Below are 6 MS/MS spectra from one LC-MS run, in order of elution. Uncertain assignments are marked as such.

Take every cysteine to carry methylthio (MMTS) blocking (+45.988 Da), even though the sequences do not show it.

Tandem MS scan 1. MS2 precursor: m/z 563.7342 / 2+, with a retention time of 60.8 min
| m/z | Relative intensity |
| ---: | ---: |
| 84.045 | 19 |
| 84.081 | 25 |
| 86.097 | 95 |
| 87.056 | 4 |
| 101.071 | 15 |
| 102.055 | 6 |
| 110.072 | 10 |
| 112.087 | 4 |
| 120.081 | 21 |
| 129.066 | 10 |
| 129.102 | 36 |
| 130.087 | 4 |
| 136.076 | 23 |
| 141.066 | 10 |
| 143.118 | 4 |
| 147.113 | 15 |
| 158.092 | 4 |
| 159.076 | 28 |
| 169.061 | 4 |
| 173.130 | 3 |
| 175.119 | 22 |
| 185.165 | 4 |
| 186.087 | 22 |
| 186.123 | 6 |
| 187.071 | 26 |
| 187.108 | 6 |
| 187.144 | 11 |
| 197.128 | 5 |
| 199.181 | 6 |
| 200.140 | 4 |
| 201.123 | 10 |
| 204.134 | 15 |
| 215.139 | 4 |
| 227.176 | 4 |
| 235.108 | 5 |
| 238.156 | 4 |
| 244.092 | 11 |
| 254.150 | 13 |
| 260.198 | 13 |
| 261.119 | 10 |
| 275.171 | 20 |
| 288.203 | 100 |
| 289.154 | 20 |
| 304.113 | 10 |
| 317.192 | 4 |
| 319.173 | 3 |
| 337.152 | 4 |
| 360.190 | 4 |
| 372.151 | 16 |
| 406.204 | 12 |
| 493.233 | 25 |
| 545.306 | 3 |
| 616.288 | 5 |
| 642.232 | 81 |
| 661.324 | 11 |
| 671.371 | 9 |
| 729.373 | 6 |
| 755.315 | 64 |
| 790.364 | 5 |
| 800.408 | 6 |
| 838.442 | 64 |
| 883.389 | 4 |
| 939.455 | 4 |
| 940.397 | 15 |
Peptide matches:
  N(deam)AGQICSSGSR, probability 0.98
Elemental formula: C41H71N15O18S2 | Share of listed intensity explained: 43% | Bond coverage: 8 of 10
Annotated peaks: immonium Q-NH3 (84.05), immonium L/I (86.10), immonium Q (101.07), immonium R-NH3 (112.09), y1-NH3 (158.09), a2 (159.08), b2-H2O (169.06), y1 (175.12), b2 (187.07), b3 (244.09), y3 (319.17), b4 (372.15), y4 (406.20), y5 (493.23), y6 (642.23), y7 (755.32), y9 (940.40)

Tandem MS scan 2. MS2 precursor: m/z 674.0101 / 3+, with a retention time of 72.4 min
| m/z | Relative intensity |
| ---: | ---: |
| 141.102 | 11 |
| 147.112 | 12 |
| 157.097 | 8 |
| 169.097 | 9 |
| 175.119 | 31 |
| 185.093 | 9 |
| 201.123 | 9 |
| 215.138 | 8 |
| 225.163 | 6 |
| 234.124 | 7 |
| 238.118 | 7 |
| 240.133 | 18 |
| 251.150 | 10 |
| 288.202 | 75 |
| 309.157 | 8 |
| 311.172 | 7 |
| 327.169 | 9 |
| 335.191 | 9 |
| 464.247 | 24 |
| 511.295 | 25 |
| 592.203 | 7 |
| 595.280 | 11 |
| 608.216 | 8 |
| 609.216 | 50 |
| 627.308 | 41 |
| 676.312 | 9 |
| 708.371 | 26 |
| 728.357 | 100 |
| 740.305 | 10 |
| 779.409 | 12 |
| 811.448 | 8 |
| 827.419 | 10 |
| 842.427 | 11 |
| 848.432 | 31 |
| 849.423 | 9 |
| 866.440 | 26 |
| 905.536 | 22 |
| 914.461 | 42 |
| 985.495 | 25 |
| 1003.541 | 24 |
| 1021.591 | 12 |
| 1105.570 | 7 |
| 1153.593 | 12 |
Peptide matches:
  IHSEQLASPAASVTYTTSR selected as M+1, probability 0.99
Elemental formula: C86H139N25O31 | Share of listed intensity explained: 60% | Bond coverage: 12 of 18
Annotated peaks: PA-CO internal (141.10), SP-CO internal (157.10), PA internal (169.10), y1 (175.12), SP internal (185.09), VT internal (201.12), PAA internal (240.13), b2 (251.15), ASPA internal (327.17), y4 (464.25), b5 (595.28), y5 (627.31), b6 (708.37), y6 (728.36), b7 (779.41), y7 (827.42), b8-H2O (848.43), b8-NH3 (849.42), b8 (866.44), y8 (914.46), y9 (985.50), b11 (1105.57), y11 (1153.59)

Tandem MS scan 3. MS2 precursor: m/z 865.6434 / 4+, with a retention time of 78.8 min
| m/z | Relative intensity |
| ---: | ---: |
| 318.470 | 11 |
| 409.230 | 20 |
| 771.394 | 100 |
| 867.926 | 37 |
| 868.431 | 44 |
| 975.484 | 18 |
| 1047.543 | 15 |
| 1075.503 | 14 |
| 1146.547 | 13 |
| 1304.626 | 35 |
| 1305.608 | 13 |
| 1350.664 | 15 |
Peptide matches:
  VTSSNSSGNEDGNLM(ox)NTPSTVSTDYLPQHPHR selected as M+1, probability 0.55
Annotated peaks: y3 (409.23), y6 (771.39), y15 2+ (867.93), y15 2+ iso1 (868.43), y17 2+ (975.48), y8 (1047.54), y11 (1350.66)

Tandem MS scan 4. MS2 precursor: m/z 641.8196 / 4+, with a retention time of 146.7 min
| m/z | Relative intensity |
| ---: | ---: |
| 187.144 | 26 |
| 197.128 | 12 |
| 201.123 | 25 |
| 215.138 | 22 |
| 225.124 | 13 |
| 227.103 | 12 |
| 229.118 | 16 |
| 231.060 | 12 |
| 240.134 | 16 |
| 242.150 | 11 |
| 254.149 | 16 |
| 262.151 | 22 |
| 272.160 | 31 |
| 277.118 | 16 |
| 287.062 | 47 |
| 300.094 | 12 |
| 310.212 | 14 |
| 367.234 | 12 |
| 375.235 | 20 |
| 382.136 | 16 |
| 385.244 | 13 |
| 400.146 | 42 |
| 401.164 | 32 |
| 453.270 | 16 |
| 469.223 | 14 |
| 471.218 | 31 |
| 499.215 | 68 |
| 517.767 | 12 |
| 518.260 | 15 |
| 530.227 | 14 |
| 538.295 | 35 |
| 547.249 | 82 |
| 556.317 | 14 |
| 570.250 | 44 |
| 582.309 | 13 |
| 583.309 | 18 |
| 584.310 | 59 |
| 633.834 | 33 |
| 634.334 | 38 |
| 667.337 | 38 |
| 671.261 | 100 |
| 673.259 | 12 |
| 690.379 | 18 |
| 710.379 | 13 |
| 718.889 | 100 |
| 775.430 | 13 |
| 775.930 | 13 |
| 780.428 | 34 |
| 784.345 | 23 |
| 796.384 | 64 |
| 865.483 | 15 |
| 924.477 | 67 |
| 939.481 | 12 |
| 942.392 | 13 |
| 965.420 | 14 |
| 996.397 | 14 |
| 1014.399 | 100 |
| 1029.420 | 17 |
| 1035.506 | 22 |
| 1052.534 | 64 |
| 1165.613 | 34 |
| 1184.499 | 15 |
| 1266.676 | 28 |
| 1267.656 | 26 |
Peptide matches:
  HCLVN(deam)GLDDIGITLQKEEYISR selected as M+1, probability 0.90
Elemental formula: C110H179N29O37S2 | Share of listed intensity explained: 73% | Bond coverage: 17 of 21
Annotated peaks: IT-CO internal (187.14), IT-H2O internal (197.13), IS internal (201.12), IT internal (215.14), LD internal (229.12), DD internal (231.06), LQ internal (242.15), GIT-H2O internal (254.15), y2 (262.15), GIT internal (272.16), b2 (287.06), y3 (375.24), b3-H2O (382.14), IGIT internal (385.24), b3 (400.15), N(deam)GLD internal (401.16), a4 (471.22), b4 (499.22), y8-H2O 2+ (517.77), y8-NH3 2+ (518.26), y4 (538.30), y9 2+ (583.31), y10 2+ (633.83), y10 2+ iso1 (634.33), y5 (667.34), b6 (671.26), y11 2+ (690.38), y12-NH3 2+ (710.38), y12 2+ (718.89), y13 2+ (775.43), y13 2+ iso1 (775.93), b7 (784.35), y6 (796.38), y7 (924.48), b9-H2O (996.40), b9 (1014.40), y8-NH3 (1035.51), y8 (1052.53), y9 (1165.61), b11 (1184.50), y10 (1266.68)

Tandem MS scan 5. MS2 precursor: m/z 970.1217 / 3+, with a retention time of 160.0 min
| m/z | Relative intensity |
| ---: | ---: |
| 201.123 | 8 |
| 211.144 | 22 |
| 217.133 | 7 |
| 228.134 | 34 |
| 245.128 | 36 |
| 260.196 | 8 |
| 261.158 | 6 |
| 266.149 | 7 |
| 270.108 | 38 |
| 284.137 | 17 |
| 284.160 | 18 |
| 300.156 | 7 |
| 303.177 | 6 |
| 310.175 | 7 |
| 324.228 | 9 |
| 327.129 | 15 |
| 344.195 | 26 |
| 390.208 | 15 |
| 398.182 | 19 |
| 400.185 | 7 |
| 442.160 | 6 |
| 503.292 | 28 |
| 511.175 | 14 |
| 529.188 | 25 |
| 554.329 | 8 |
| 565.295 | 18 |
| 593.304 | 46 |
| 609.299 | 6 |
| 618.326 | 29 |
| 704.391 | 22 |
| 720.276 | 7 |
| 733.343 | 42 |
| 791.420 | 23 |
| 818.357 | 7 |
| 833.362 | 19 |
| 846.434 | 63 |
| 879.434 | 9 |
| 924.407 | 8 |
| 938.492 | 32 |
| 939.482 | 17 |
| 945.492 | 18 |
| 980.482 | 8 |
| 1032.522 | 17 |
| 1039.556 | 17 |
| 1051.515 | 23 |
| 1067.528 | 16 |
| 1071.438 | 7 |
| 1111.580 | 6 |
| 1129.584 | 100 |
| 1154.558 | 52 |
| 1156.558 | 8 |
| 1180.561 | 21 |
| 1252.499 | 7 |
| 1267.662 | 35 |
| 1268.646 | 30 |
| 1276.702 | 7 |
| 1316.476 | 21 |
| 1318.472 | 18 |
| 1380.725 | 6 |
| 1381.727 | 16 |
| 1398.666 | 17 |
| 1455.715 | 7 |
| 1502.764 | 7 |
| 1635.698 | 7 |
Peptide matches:
  SHM(ox)SNFLCYGNPLILSEFSGSSNVLK selected as M+2, probability 0.90
Elemental formula: C127H196N32O40S3 | Share of listed intensity explained: 21% | Bond coverage: 11 of 25
Annotated peaks: y2 (260.20), y7 (704.39), b6 (720.28), y8 (791.42), b7 (833.36), y9 (938.49), y10 (1067.53), y11 (1154.56), y12 (1267.66), b11 (1316.48), y13 (1380.73), y13 iso1 (1381.73)

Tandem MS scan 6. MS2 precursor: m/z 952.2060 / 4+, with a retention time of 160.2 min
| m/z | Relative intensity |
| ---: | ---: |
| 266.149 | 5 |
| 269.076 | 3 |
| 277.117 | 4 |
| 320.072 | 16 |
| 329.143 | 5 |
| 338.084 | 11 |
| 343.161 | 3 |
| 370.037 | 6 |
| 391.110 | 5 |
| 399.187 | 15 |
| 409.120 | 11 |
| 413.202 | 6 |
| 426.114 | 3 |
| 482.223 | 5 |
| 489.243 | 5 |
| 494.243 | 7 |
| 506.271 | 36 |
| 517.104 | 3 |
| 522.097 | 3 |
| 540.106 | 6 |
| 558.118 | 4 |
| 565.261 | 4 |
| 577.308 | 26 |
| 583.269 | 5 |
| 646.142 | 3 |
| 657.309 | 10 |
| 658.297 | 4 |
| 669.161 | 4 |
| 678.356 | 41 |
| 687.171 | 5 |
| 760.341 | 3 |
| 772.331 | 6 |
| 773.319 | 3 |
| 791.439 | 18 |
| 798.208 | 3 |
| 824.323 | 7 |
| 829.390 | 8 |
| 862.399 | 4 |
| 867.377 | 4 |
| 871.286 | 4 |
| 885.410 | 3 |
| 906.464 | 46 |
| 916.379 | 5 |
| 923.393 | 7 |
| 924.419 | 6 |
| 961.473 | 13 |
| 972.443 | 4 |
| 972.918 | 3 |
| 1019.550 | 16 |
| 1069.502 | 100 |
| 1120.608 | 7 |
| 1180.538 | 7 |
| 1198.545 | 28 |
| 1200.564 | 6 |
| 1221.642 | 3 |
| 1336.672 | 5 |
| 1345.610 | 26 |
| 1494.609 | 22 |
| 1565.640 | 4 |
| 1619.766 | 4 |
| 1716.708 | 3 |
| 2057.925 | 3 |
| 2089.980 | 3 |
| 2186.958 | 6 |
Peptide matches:
  VNEDSFLRPNDS(ph)YVDLLEPSVDTTIDITAPYAR, probability 0.80
  VNEDSFLRPNDSY(ph)VDLLEPSVDTTIDITAPYAR, probability 0.15
The doubt is over which residue is modified.
Annotated peaks (best match): b3 (343.16), PSVD internal (399.19), EPSV internal (413.20), y4-NH3 (489.24), y4 (506.27), y5 (577.31), y6 (678.36), b13-H3PO4 2+ (760.34), y7 (791.44), y8 (906.46), b15 2+ (916.38), b8 (961.47), b16 2+ (972.92), y9 (1019.55), y11 (1221.64), y12 (1336.67), b14 (1716.71), b17 (2057.93), b18 (2186.96)

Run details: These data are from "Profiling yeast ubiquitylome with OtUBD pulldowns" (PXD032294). Organism(s): Saccharomyces cerevisiae. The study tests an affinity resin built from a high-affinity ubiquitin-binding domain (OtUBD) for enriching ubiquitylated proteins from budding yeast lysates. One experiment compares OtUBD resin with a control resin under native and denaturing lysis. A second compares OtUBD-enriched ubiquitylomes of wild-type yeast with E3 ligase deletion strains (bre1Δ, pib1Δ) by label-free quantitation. Conditions of this sample: material: whole cell lysate, affinity pulldown eluate; medium: YPD; time: mid-exponential phase. The digest was prepared with trypsin. The instrument in this experiment was Q Exactive.